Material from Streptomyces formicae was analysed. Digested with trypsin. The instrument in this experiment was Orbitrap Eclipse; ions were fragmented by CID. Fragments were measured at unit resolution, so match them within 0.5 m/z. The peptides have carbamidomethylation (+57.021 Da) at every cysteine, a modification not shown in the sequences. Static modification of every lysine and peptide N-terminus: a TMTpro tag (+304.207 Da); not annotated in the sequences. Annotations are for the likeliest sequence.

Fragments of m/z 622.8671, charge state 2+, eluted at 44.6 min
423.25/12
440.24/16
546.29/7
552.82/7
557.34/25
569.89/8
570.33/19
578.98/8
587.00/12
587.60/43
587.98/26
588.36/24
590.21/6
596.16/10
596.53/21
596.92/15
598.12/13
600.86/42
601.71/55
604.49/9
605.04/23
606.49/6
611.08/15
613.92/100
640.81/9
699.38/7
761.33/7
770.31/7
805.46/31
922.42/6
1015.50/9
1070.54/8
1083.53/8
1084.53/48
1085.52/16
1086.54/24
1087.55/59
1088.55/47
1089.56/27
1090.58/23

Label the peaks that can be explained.
440.24 is y4 | 699.38 is y7 | 770.31 is y8 | 546.29 is b3 | 805.46 is b6 | 1070.54 is b9 | 423.25 is y4-NH3 | 613.92 is prec-H2O^2+

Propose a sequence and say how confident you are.
GLATGTPPAR
Estimated confidence: 99%